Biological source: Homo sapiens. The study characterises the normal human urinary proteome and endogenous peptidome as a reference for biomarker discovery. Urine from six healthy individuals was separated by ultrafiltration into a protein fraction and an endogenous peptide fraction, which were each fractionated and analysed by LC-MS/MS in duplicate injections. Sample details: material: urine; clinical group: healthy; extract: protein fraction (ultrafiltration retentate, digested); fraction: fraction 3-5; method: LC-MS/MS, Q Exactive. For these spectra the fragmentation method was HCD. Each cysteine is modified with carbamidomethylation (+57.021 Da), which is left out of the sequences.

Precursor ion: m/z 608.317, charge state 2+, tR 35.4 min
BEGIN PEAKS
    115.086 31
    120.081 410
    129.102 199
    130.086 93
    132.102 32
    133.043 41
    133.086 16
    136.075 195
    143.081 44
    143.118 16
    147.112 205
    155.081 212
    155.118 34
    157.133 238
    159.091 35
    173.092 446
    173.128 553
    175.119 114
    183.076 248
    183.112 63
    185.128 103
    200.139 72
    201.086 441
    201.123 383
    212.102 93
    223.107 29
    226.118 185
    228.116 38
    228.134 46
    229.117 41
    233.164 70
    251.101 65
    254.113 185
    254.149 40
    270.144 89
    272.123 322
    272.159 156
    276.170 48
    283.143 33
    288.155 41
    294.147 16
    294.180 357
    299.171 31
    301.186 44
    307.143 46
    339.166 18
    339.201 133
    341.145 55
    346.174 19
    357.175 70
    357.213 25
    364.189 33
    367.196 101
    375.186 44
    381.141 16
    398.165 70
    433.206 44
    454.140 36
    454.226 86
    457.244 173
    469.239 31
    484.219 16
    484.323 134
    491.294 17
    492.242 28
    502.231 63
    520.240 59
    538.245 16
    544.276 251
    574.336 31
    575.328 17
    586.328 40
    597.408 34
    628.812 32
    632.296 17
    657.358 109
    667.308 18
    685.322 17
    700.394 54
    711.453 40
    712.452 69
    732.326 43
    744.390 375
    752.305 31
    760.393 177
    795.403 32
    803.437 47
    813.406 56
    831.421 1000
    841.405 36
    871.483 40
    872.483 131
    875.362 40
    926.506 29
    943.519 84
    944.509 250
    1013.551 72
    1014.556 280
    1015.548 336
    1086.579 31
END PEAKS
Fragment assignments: {"115.09": "int. AA-CO", "120.08": "imm(F)", "129.10": "y1-H2O", "130.09": "y1-NH3", "136.08": "imm(Y)", "143.08": "int. AA", "147.11": "y1", "157.13": "int. AL-CO", "173.09": "a2", "173.13": "int. LS-CO", "183.08": "b2-H2O", "183.11": "int. LS-H2O", "185.13": "int. AL", "201.09": "b2", "201.12": "int. LS", "223.11": "int. SY-CO", "251.10": "int. SY", "254.11": "b3-H2O", "254.15": "int. ALS-H2O", "270.14": "int. LSS-H2O", "272.12": "b3", "272.16": "int. ALS", "276.17": "y2-H2O", "288.16": "int. LSS", "294.18": "y2", "364.19": "y6-NH3++", "367.20": "b4-H2O", "375.19": "int. SSLS", "454.23": "b5-H2O", "457.24": "y3", "544.28": "y4", "657.36": "y5", "744.39": "y6", "813.41": "y7-H2O", "831.42": "y7", "944.51": "y8", "1015.55": "y9", "1086.58": "y10"}
Putative peptide: EAALSSLSYFK [firm]
Molecular formula: C56H86N12O18
Monoisotopic mass: 1214.6183 Da
Bonds covered: 10 of 10
Protein: Aminopeptidase N (ANPEP, P15144)
Position in protein: 696-706
Observed mass: 1214.619 Da
Order not fixed by the main ion series: none